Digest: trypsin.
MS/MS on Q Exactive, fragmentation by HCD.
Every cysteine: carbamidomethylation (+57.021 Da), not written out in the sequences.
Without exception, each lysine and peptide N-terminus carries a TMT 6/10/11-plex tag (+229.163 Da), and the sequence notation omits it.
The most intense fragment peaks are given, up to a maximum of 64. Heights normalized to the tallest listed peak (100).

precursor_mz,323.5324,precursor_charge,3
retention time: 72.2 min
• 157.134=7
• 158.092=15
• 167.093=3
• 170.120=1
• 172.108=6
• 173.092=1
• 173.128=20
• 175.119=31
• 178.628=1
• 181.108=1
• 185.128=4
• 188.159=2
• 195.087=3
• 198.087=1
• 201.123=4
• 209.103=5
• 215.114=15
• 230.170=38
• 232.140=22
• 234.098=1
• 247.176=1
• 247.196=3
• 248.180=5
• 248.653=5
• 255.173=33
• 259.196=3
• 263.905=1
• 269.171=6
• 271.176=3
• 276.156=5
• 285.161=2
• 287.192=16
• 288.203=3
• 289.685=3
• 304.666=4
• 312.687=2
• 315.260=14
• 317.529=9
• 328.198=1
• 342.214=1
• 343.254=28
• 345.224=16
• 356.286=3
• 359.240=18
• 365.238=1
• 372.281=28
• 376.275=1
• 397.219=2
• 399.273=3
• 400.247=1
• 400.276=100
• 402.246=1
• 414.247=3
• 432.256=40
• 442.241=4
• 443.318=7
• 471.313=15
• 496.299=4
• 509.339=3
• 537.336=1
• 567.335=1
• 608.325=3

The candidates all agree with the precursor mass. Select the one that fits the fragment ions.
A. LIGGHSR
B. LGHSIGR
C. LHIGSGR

Option: B; peptide: LGHSIGR.

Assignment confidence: secure
Peaks accounted for: 175.12 (y1), 232.14 (y2), 345.22 (y3), 432.26 (y4), 285.16 (y5^2), 343.25 (b1), 400.28 (b2), 537.34 (b3), 269.17 (b3^2), 312.69 (b4^2), 158.09 (y1-NH3), 215.11 (y2-NH3), 328.20 (y3-NH3), 414.25 (y4-H2O), 276.16 (y5-H2O^2), 608.33 (y6-H2O), 304.67 (y6-H2O^2), 315.26 (a1), 372.28 (a2), 509.34 (a3), 317.53 (precursor-H2O^3), 167.09 (int GH-CO), 173.13 (int SI-CO), 195.09 (int GH), 201.12 (int SI), 230.17 (whole tag)
Probably mixed in: GLAHAIR (3+, m/z 322.87): 288.20 (y2), 359.24 (y3), 471.31 (b3), 496.30 (y4), 567.34 (y5)